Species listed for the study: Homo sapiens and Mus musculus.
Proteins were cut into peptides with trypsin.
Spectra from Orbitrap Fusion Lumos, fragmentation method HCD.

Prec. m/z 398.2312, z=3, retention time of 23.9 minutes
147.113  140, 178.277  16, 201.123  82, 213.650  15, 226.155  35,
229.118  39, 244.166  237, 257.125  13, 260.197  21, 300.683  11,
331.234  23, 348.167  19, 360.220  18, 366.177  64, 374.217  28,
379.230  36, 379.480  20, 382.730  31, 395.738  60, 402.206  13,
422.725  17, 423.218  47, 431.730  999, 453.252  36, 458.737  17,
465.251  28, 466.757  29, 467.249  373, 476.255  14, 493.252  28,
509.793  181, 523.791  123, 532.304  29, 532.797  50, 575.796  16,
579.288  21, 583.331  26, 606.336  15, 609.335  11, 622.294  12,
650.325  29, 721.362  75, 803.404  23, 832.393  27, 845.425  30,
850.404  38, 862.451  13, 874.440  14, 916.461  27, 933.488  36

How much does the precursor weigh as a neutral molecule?
1191.672 Da, obtained as 3 × (m/z − 1.00728).

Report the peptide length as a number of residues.
Residues: 10.

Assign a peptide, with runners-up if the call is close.
RLRSSFDALK (secure, 99%)

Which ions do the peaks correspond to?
[(147.11, "y1+ +K"), (260.20, "y2+ +L"), (331.23, "y3+ +A"), (213.65, "b3++ +RLR"), (300.68, "b5++ +SS"), (374.22, "b6++ +F"), (862.45, "b7+ +D"), (431.73, "b7++"), (933.49, "b8+ +A"), (467.25, "b8++"), (523.79, "b9++ +L"), (509.79, "y9-H2O++"), (583.33, "b5-NH3+"), (845.43, "b7-NH3+"), (422.73, "b7-H2O++"), (423.22, "b7-NH3++"), (916.46, "b8-NH3+"), (458.74, "b8-NH3++")]

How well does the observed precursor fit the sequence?
Compared with the calculated m/z (398.2314), the error amounts to -0.5 ppm.

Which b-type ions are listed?
b3, b5, b6, b7, b8 and b9.

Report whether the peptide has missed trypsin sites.
2, after R1 and R3.